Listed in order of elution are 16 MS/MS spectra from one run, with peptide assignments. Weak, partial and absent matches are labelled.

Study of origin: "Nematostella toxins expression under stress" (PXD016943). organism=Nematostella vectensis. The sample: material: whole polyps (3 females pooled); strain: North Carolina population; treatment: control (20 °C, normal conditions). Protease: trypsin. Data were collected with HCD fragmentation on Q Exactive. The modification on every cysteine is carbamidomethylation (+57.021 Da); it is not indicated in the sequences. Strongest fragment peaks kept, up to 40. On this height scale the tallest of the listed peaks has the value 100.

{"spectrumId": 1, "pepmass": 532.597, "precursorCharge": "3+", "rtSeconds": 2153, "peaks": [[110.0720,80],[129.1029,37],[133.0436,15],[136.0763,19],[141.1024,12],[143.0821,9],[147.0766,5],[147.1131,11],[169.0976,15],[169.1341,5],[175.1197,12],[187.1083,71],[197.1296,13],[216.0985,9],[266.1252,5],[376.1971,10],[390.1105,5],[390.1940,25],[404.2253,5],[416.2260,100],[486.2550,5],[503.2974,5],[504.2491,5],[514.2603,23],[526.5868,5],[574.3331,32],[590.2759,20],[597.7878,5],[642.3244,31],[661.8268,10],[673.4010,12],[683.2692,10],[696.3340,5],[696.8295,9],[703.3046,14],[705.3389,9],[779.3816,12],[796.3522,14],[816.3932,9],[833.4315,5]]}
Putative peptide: RLEDQHLN[+0.9840]GDPGSR with an M+1 precursor
ID confidence: tentative, 60%
Next best: -
Annotated peaks: y4 at 416.2260, immonium H at 110.0720, b5 at 642.3244, b6 2+ at 390.1940, b4 at 514.2603, b10 2+ at 590.2759, y7 at 703.3046, y1 at 175.1197, b6 at 779.3816, y8 at 816.3932, b8 2+ at 504.2491, int. QH at 266.1252, precursor-NH3 3+ at 526.5868

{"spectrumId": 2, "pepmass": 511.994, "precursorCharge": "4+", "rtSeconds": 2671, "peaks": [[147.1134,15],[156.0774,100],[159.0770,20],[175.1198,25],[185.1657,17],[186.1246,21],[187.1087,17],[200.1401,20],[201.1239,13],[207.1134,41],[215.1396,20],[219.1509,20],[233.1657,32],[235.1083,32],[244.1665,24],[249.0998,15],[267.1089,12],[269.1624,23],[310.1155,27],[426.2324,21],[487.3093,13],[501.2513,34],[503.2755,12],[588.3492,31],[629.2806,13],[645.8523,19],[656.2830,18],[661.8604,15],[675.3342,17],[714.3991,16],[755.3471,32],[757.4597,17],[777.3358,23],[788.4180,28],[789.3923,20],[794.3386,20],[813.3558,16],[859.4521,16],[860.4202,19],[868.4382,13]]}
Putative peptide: GTFLDKDNEYACKPCPK with an M+2 precursor
ID confidence: fairly confident, 85%
Next best: -
Cleavages seen: 6 of 16
Annotated peaks: y4 at 501.2513, y12 2+ at 755.3471, y2 at 244.1665, b2 at 159.0770, y7 at 860.4202, y1 at 147.1134

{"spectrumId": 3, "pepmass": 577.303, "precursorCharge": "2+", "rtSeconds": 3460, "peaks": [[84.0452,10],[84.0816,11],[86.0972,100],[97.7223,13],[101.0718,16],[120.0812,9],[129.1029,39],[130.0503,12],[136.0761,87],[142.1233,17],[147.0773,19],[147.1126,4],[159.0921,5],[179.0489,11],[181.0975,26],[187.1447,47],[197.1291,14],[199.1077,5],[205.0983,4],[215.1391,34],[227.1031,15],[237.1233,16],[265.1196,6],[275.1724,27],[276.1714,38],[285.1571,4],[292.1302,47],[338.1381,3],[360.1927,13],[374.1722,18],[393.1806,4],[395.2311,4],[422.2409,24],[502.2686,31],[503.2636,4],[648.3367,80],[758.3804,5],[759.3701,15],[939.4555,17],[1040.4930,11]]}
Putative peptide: ITYQPEFKQ
ID confidence: confident, 99%
Next best: -
Cleavages seen: 5 of 8
Annotated peaks: immonium L/I at 86.0972, immonium Y at 136.0761, y5 at 648.3367, int. YQ at 292.1302, a2 at 187.1447, int. FK at 276.1714, b2 at 215.1391, int. PEFK at 502.2686, y2 at 275.1724, y3 at 422.2409, y1 at 147.0773, int. PEF at 374.1722, y7 at 939.4555, immonium Q at 101.0718, int. TY-CO at 237.1233, y6-NH3 at 759.3701, int. PE at 227.1031, b2-H2O at 197.1291, b3-H2O at 360.1927, y1-NH3 at 130.0503, immonium K-NH3 at 84.0816, immonium E-H2O at 84.0452, immonium F at 120.0812, int. TY at 265.1196, y6-H2O at 758.3804, int. PE-CO at 199.1077, int. TYQ at 393.1806

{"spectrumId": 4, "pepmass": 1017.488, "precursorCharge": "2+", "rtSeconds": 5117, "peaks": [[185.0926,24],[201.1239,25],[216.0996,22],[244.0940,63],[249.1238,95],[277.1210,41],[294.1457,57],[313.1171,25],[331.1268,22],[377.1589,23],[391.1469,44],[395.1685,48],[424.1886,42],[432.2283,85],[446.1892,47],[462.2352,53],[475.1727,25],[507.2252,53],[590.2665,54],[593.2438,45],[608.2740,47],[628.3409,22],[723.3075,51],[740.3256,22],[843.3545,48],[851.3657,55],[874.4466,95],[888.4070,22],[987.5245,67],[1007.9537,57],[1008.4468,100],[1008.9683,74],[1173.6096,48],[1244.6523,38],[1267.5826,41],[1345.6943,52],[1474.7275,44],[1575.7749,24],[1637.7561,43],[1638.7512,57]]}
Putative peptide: [+43.0058]-ESAQTETAWIGAGEKPGMK
ID confidence: doubtful, 35%
Next best: -
Annotated peaks: y9 at 874.4466, y4 at 432.2283, precursor-NH3 2+ at 1008.9683, y10 at 987.5245, y13 at 1345.6943, b8-H2O at 843.3545, y11 at 1173.6096, y14 at 1474.7275, y12 at 1244.6523, b3-H2O at 313.1171, y15 at 1575.7749, b3 at 331.1268

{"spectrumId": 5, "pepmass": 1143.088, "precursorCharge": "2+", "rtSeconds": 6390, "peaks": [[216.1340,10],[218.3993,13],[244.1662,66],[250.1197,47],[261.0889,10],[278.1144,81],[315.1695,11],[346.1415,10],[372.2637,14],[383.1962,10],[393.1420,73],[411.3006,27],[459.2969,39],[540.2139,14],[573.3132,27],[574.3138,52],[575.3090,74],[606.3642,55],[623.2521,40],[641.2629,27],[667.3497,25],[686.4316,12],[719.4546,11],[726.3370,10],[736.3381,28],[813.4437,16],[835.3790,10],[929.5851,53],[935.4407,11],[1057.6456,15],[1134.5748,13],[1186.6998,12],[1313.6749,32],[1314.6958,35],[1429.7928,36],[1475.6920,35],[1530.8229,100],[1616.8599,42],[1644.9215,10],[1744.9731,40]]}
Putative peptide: NYDFTITDQEQPLLFSKPK with an M+1 precursor
ID confidence: confident, 99%
Next best: -
Cleavages seen: 14 of 18
Annotated peaks: y13 at 1530.8229, b2 at 278.1144, b3 at 393.1420, y2 at 244.1662, y5 at 606.3642, y8 at 929.5851, a2 at 250.1197, b5-H2O at 623.2521, y15 at 1744.9731, y4 at 459.2969, y12 at 1429.7928, b6-H2O at 736.3381, b5 at 641.2629, y14-H2O 2+ at 813.4437, y9 at 1057.6456, b4 at 540.2139, y3 at 372.2637, y10 at 1186.6998, int. PLLFSK at 686.4316, y6 at 719.4546, b2-NH3 at 261.0889, int. SK at 216.1340

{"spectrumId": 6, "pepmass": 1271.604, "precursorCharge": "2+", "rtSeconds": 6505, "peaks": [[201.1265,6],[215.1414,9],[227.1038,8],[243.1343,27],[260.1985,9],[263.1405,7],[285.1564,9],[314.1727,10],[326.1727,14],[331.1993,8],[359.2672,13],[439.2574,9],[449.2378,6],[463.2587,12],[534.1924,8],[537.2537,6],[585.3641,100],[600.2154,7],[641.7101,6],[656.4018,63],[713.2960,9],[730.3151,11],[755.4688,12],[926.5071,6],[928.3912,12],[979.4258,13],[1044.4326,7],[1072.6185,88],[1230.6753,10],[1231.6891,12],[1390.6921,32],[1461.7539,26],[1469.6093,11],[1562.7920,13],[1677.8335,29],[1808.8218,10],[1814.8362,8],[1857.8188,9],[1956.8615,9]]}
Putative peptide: IEAQGSFMDTACGTPGYVAPEVLK with an M+1 precursor
ID confidence: leaning, 75%
Next best: IEAQ[+0.9840]GSFMDTACGTPGYVAPEVLK - doubtful, 10%
Annotated peaks under the best match: y5 at 585.3641, y10 at 1072.6185, y6 at 656.4018, y13 at 1390.6921, y16 at 1677.8335, b2 at 243.1343, y14 at 1461.7539, int. PEV at 326.1727, b9 at 979.4258, y3 at 359.2672, y15 at 1562.7920, y7 at 755.4688, y12 isotope at 1231.6891, b14 at 1469.6093, y12 at 1230.6753, b3 at 314.1727, b19 at 1956.8615, y2 at 260.1985, int. PEVL at 439.2574, a2 at 215.1414, int. PE at 227.1038, int. YV at 263.1405

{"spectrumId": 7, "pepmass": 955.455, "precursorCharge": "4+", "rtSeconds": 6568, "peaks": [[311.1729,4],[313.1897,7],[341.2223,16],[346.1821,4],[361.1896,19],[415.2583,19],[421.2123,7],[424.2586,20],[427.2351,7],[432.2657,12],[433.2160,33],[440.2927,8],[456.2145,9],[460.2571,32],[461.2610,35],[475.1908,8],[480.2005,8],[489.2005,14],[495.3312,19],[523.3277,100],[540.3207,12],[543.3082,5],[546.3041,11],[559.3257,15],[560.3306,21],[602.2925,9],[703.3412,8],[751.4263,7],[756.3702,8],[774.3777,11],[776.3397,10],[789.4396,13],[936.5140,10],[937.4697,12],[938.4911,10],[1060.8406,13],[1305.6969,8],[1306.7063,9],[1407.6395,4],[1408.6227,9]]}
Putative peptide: unknown

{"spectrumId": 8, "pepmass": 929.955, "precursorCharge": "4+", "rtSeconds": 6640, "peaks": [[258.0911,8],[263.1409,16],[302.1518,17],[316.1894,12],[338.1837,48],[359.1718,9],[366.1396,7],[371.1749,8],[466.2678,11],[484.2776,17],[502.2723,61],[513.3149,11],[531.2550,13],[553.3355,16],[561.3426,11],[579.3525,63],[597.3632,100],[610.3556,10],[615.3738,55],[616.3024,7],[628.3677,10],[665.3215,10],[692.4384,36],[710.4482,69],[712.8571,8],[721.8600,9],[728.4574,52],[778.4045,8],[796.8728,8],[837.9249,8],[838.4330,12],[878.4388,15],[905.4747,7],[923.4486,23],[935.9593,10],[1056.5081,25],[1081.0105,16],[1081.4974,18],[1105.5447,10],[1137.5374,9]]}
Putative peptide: VYEKELEHVDSLLGEEPGVYLEGDHPTINDYR with an M+1 precursor
ID confidence: fairly confident, 90%
Next best: -
Cleavages seen: 8 of 31
Annotated peaks: b4-H2O at 502.2723, y2 at 338.1837, y16 2+ at 923.4486, b2 at 263.1409, y19 2+ at 1081.0105, y7 at 878.4388, b11 2+ at 665.3215, b16 2+ at 935.9593, y20 2+ at 1137.5374, b12 2+ at 721.8600, b13 2+ at 778.4045, y13 2+ at 796.8728, b12-H2O 2+ at 712.8571

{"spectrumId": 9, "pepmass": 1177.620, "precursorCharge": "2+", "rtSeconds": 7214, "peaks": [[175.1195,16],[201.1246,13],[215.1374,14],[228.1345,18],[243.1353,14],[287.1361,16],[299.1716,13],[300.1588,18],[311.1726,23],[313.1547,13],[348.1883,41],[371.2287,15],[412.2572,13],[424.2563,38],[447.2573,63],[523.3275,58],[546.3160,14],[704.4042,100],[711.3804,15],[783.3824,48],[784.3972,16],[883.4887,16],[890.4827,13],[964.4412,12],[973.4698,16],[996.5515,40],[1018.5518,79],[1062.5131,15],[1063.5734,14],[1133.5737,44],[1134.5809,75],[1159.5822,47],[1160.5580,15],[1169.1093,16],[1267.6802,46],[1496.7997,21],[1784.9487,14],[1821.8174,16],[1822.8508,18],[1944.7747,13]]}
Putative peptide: ELVDLCKDIGFSGPYLVVSNK with an M+1 precursor
ID confidence: fairly confident, 90%
Next best: -
Cleavages seen: 7 of 20
Annotated peaks: y4 at 447.2573, y12 at 1267.6802, y3 at 348.1883, b8 at 973.4698, y10 at 1063.5734, b2 at 243.1353, a2 at 215.1374, y5 at 546.3160

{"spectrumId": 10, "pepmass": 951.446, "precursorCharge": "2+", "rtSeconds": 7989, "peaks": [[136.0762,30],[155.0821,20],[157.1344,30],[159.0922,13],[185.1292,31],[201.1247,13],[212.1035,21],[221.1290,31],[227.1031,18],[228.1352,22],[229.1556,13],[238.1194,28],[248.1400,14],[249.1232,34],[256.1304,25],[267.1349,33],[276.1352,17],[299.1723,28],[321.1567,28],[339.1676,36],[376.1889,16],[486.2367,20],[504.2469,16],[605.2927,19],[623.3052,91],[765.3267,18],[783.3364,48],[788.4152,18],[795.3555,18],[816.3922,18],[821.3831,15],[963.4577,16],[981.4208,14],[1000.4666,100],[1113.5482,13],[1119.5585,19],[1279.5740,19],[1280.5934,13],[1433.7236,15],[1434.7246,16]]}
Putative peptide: AINPESGFFGVCPGTTFT
ID confidence: fairly confident, 90%
Next best: -
Cleavages seen: 7 of 17
Annotated peaks: y6 at 623.3052, y7 at 783.3364, y2-H2O at 249.1232, y2 at 267.1349, b2 at 185.1292, a2 at 157.1344, b3 at 299.1723, int. PGT-H2O at 238.1194, int. PGT at 256.1304, int. IN at 228.1352, int. NP at 212.1035, int. PG at 155.0821, y6-H2O at 605.2927, b12 at 1279.5740, b11 at 1119.5585, int. PE at 227.1031, b8 at 816.3922, y7-H2O at 765.3267, b9 at 963.4577, int. PGTTF at 504.2469

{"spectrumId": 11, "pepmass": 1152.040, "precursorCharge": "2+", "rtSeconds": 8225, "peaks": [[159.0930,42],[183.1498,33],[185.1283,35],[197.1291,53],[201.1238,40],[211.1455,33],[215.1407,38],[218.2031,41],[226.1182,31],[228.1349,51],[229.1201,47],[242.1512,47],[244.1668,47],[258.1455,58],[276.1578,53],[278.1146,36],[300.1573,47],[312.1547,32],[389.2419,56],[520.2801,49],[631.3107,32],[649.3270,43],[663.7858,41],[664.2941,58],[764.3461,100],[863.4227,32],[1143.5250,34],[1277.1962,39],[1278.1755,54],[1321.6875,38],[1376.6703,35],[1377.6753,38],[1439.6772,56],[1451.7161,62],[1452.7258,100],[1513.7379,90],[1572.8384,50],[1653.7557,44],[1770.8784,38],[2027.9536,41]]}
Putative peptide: AGGNNFLDHEAEAIVDEMLEK with an M+1 precursor
ID confidence: leaning, 70%
Next best: AGGN[+0.9840]NFLDHEAEAIVDEMLEK - doubtful, 10%; AGGNN[+0.9840]FLDHEAEAIVDEMLEK - doubtful, 10%
Annotated peaks under the best match: y6 at 764.3461, y13 at 1513.7379, y2-H2O at 258.1455, b14 at 1439.6772, y3 at 389.2419, y2 at 276.1578, y4 at 520.2801, b16 at 1653.7557, y5 at 649.3270, b13 2+ at 663.7858, y12 isotope at 1377.6753, y12 at 1376.6703, y5-H2O at 631.3107, y7 at 863.4227

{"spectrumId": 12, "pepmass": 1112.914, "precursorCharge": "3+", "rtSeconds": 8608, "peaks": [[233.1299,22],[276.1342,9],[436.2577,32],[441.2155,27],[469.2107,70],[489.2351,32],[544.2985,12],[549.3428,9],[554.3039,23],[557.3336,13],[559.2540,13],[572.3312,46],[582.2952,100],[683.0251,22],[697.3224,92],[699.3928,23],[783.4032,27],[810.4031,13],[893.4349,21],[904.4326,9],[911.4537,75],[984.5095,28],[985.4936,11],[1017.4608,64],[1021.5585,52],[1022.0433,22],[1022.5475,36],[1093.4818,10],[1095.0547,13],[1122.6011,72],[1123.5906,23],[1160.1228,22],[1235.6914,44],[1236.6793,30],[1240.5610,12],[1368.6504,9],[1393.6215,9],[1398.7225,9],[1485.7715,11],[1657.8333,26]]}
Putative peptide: NSEKPFNAEPPLQLLGDSYITPNELFFVR with an M+1 precursor
ID confidence: fairly confident, 90%
Next best: -
Cleavages seen: 8 of 28
Annotated peaks: y9 at 1122.6011, b9 at 1017.4608, y8 at 1021.5585, y10 at 1235.6914, int. PPLQ at 436.2577, b4-H2O at 441.2155, b14 2+ at 783.4032, y14 at 1657.8333, y20 2+ at 1160.1228, int. PFNAE at 559.2540, y12 at 1485.7715, y11 at 1398.7225, int. PPLQL at 549.3428

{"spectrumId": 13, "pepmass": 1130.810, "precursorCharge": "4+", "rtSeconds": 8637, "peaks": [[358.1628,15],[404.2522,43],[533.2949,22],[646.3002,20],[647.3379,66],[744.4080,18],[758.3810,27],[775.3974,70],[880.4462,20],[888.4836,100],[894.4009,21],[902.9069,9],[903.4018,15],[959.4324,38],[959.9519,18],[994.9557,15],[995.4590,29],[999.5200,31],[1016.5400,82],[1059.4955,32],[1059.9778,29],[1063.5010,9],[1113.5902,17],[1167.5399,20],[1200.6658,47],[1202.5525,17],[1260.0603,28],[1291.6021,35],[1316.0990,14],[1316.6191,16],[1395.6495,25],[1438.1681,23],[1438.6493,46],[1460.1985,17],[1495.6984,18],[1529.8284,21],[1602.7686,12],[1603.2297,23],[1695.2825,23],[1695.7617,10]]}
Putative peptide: YWTFHDRDVAPEGETLAETNAN[+0.9840]LDEITDLALQLQNETGVK with an M+2 precursor
ID confidence: leaning, 65%
Next best: YWTFHDRDVAPEGETLAETN[+0.9840]ANLDEITDLALQLQNETGVK with an M+2 precursor - doubtful, 20%
Annotated peaks under the best match: y8 at 888.4836, y9 at 1016.5400, y7 at 775.3974, y6 at 647.3379, y11 at 1200.6658, b25 2+ at 1438.6493, y4 at 404.2522, b10 at 1291.6021, b18 2+ at 1059.4955, y9-NH3 at 999.5200, b17 2+ isotope at 995.4590, b22 2+ at 1260.0603, y7-NH3 at 758.3810, b30 2+ at 1695.2825, b28 2+ at 1603.2297, y5 at 533.2949, y14 at 1529.8284, b15-NH3 2+ at 894.4009, b10 2+ at 646.3002, b21 2+ at 1202.5525, b23 2+ at 1316.6191, b15 2+ isotope at 903.4018, b17 2+ at 994.9557, int. LDE at 358.1628, b15 2+ at 902.9069

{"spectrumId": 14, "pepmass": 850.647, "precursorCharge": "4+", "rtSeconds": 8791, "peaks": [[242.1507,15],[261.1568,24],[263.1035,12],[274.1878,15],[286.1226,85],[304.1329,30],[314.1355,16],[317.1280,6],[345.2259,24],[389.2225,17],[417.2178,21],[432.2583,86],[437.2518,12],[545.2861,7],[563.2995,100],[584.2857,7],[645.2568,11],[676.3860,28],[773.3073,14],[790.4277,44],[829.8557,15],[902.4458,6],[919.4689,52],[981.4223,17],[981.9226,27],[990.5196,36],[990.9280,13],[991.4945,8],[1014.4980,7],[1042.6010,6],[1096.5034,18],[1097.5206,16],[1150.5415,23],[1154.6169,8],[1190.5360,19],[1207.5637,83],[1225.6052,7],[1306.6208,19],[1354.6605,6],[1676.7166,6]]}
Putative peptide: ATMIGAQEMDEDREATETLVGCAENLMSAVR with an M+1 precursor
ID confidence: fairly confident, 90%
Next best: -
Cleavages seen: 13 of 30
Annotated peaks: y5 at 563.2995, y4 at 432.2583, b3-H2O at 286.1226, y11 at 1207.5637, y8 at 919.4689, y7 at 790.4277, y9 at 990.5196, b3 at 304.1329, y6 at 676.3860, b18-NH3 2+ at 981.9226, y3 at 345.2259, y10 at 1150.5415, b4 at 417.2178, y11-NH3 at 1190.5360, y12 at 1306.6208, b20 2+ at 1096.5034, b18-H2O 2+ at 981.4223, a4 at 389.2225, y2 at 274.1878, int. IGA at 242.1507, y5-H2O at 545.2861, int. VGC at 317.1280, y8-NH3 at 902.4458

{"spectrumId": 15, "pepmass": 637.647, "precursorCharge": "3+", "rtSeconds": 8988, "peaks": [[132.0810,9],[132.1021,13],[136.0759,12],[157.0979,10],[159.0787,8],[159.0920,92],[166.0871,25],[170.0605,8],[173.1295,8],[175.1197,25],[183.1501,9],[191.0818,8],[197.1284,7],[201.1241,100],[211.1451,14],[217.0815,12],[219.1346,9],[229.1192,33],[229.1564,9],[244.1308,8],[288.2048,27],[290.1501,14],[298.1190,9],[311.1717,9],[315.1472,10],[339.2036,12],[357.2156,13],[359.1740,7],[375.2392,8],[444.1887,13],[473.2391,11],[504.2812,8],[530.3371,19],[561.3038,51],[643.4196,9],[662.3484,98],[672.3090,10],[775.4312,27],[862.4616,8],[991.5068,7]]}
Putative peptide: DIWQEVM[+15.9949]ESLTGESLR with an M+2 precursor
ID confidence: confident, 99%
Next best: -
Cleavages seen: 11 of 15
Annotated peaks: a2 at 201.1241, y6 at 662.3484, immonium W at 159.0920, y5 at 561.3038, b2 at 229.1192, y7 at 775.4312, y2 at 288.2048, y1 at 175.1197, int. WQE at 444.1887, int. ES at 217.0815, b5 at 672.3090, int. WQ at 315.1472, y3 at 375.2392, y4 at 504.2812, int. TG at 159.0787, y4-NH3 2+ at 244.1308, y8 at 862.4616, y9 at 991.5068

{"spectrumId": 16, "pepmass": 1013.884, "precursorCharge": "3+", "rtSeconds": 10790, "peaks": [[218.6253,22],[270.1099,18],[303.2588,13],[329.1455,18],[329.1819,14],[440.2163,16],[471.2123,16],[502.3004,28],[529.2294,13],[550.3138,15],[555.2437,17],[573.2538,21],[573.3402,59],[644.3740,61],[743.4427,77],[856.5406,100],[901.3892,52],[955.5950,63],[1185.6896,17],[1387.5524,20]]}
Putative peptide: DTAEGVAQELVSAGLIDGQDLVIVAANLQK with an M+2 precursor
ID confidence: fairly confident, 90%
Next best: -
Cleavages seen: 7 of 29
Annotated peaks: y7 at 743.4427, y9 at 955.5950, y6 at 644.3740, y5 at 573.3402, b9 at 901.3892, y4 at 502.3004, b6 at 573.2538, int. AQE at 329.1455, b3-H2O at 270.1099, b6-H2O at 555.2437, int. SAGL at 329.1819